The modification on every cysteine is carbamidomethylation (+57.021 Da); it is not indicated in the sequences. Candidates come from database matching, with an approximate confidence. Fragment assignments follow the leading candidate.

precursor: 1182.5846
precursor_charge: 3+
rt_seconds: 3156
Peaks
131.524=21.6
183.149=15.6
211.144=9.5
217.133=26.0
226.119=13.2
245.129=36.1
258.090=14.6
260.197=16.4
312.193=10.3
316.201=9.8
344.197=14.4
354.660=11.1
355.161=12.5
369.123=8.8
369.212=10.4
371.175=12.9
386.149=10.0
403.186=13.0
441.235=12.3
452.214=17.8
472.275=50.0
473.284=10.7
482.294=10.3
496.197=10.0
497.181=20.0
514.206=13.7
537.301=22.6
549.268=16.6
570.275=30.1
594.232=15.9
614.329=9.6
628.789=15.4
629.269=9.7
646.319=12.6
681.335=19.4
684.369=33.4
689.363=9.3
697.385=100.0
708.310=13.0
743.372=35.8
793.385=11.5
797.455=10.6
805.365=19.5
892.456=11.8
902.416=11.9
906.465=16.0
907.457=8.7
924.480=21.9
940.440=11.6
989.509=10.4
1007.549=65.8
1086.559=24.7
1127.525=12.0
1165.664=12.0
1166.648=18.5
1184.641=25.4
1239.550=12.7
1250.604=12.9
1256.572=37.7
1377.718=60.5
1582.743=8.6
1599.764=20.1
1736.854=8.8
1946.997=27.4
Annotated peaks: {"260.197": "y2+ +IK", "472.275": "y4+ +PD", "697.385": "y6+ +PQ", "1007.549": "y9+ +PNV", "1377.718": "y12+ +PCL", "689.363": "y12++", "1736.854": "y15+ +TEE", "1946.997": "y17+ +PI", "226.119": "b2+ +QP", "386.149": "b3+ +C", "514.206": "b4+ +Q", "708.310": "b6+ +PP", "805.365": "b7+ +P", "902.416": "b8+ +P", "1127.525": "b10+ +PQ", "1256.572": "b11+ +E", "1599.764": "b14+ +PFV", "369.123": "b3-NH3+", "496.197": "b4-H2O+", "497.181": "b4-NH3+", "594.232": "b5-NH3+", "1239.550": "b11-NH3+", "1582.743": "b14-NH3+", "183.149": "PI-CO internal", "211.144": "PI internal", "217.133": "PF-CO internal", "245.129": "PF internal", "258.090": "PC internal", "312.193": "PIT internal", "344.197": "PFV internal", "355.161": "PQE internal", "371.175": "PCL internal", "441.235": "PITE internal", "452.214": "PPQE internal", "549.268": "PPPQE internal", "570.275": "PITEE internal", "614.329": "PPPPPQ internal", "646.319": "PPPPQE internal", "681.335": "PCLPNV internal"}
Top candidate: QPCQPPPPPQEPFVPITEEPCLPNVPQPDIK
Estimated probability: 0.99
PTMs: only the fixed ones; Theoretical neutral mass: 3544.7371 Da; Error: -1.4 ppm; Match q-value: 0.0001

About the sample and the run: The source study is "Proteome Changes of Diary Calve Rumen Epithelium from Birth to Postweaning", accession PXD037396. Sample organism: Bos taurus. Digestion protease: trypsin. Instrument: Q Exactive HF (fragmentation by HCD).